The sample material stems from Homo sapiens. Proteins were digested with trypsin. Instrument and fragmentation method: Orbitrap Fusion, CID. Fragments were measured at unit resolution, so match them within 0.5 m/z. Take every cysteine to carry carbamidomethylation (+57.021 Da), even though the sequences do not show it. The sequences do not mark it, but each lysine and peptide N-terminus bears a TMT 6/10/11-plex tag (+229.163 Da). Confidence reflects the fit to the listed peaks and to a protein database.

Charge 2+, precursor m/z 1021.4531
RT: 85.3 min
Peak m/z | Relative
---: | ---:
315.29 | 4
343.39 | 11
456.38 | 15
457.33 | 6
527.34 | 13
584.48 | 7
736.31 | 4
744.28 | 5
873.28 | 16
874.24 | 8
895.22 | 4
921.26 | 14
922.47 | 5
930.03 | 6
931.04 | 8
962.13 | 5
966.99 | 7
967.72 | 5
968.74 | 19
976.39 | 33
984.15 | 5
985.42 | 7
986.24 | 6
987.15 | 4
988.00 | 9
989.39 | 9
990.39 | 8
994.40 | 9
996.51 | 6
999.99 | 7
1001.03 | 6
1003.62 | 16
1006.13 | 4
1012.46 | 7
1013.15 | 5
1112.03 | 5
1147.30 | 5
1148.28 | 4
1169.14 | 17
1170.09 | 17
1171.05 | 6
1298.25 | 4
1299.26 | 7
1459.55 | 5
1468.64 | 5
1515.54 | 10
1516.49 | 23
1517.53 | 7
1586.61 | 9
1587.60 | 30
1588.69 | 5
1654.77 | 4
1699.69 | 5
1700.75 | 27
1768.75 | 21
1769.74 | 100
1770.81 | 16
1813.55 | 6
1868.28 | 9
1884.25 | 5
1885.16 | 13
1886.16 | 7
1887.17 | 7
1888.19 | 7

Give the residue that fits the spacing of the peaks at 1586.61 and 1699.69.
Observed difference: 113.08. Matching residue: leucine or isoleucine (L/I). Residue mass: 113.08.

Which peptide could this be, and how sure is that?
LLAGCEGGCCCWDVR [confident]

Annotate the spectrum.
{"a1": 315.29, "b1": 343.39, "b2": 456.38, "b2 M+1": 457.33, "b3": 527.34, "b4": 584.48, "b5": 744.28, "b6": 873.28, "b6 M+1": 874.24, "y6": 895.22, "prec-H2O^2": 1012.46, "y12": 1515.54, "y13": 1586.61, "y14": 1699.69, "b13": 1768.75}

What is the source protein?
Leucine-rich repeat and WD repeat-containing protein 1 (LRWD1, Q9UFC0), residues 459 to 473.

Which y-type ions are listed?
y6, y12, y13 and y14.

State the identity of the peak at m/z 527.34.
m/z: 527.34 | Ion: b3 | Description: the first 3 residues (LLA), charge 1+